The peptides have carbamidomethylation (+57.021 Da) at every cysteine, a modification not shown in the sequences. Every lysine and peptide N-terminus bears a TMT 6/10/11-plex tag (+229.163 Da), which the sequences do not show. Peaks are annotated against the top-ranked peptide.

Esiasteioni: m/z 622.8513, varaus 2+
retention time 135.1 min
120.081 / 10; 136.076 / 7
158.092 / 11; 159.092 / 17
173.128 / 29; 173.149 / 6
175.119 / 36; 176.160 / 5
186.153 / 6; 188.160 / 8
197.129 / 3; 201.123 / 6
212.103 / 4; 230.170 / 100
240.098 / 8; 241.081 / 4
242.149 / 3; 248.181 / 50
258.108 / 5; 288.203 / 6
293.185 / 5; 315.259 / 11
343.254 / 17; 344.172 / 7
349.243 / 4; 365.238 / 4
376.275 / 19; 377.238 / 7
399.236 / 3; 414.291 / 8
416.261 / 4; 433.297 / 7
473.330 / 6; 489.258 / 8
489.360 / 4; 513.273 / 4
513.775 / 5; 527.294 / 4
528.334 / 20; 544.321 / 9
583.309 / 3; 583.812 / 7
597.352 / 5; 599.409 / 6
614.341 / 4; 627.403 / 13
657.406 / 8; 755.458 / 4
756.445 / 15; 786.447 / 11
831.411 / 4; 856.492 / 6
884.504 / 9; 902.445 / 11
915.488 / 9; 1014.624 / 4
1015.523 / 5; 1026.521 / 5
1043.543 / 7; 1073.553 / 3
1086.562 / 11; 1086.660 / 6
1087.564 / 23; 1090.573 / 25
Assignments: y(1) = 175.119 | y(3) = 489.258 | y(6) = 831.411 | y(7) = 902.445 | b(1) = 343.254 | b(2) = 414.291 | b(3) = 528.334 | b(4) = 627.403 | b(5) = 756.445 | b(6) = 884.504 | y(1)-NH3 = 158.092 | y(2)-NH3 = 344.172 | a(1) = 315.259 | a(4) = 599.409 | parent-NH3^2+ = 614.341 | immonium W = 159.092 | intact tag = 230.170
Shortlist:
#1 LANVEQWR 99%
Chemical formula: C53[13C]4H90N15[15N]O15 | Monoisotopic mass: 1243.6876 Da | Precursor error: +0.4 ppm | Cleavages seen: 7 of 7 | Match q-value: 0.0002 | Protein match: Protein HIRA (HIRA, P54198) | Protein positions: 115-122 | Taxon: Homo sapiens | Measured neutral mass: 1243.688 Da | Order taken from the database: none

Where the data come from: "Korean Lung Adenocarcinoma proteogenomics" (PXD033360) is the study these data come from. Source organism: Homo sapiens. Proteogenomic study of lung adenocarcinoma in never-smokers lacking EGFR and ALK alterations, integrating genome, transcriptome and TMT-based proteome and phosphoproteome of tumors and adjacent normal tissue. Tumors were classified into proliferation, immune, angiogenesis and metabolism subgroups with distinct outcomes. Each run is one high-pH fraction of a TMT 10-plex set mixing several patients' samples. Protease: trypsin. For these measurements the instrument was Q Exactive and fragmentation was done by HCD.